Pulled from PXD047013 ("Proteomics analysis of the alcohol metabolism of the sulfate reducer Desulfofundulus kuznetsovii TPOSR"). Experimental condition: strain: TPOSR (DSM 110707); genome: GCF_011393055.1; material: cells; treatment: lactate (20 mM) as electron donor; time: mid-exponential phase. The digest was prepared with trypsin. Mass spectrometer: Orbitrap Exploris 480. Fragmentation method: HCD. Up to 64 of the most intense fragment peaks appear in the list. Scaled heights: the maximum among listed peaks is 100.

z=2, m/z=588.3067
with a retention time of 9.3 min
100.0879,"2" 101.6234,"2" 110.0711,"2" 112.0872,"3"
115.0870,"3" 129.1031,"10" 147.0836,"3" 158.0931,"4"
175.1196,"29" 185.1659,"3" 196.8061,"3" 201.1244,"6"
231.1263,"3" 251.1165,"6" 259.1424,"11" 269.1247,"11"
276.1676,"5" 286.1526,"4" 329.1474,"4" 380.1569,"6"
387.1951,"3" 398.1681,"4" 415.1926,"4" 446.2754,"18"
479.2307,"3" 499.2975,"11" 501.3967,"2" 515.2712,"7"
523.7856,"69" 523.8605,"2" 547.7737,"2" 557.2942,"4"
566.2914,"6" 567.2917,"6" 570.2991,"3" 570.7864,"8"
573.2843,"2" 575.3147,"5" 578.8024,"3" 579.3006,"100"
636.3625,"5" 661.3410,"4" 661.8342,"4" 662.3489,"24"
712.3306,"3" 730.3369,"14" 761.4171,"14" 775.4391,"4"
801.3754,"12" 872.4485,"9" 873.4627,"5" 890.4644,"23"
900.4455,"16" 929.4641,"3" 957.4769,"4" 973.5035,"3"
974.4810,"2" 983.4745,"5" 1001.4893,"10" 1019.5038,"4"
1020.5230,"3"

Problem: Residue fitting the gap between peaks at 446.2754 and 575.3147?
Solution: A gap of 129.0393 fits glutamate (E), residue mass 129.0426.

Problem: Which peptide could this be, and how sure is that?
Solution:
#1 EREVSEAVTR (firm, 99%)

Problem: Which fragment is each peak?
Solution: 112.0872 [immonium R-NH3]; 158.0931 [y1-NH3]; 175.1196 [y1]; 201.1244 [internal VT]; 259.1424 [y2-NH3]; 269.1247 [b2-NH3]; 276.1676 [y2]; 286.1526 [b2]; 387.1951 [a3]; 398.1681 [b3-NH3]; 415.1926 [b3]; 446.2754 [y4]; 515.2712 [y9-NH3^2+]; 523.7856 [y9^2+]; 575.3147 [y5]; 579.3006 [parent-H2O^2+]; 662.3489 [y6]; 712.3306 [b6-H2O]; 730.3369 [b6]; 761.4171 [y7]; 801.3754 [b7]; 872.4485 [y8-H2O]; 890.4644 [y8]; 900.4455 [b8]; 973.5035 [a9]; 983.4745 [b9-H2O]; 1001.4893 [b9]

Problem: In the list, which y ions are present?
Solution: y1, y2, y4, y5, y6, y7, y8 and y9.

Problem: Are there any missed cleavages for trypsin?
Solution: 1 in total, after R2.

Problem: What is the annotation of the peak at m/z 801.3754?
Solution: m/z 801.3754 is assigned as b7, that is, the first 7 residues (EREVSEA), charge 1+.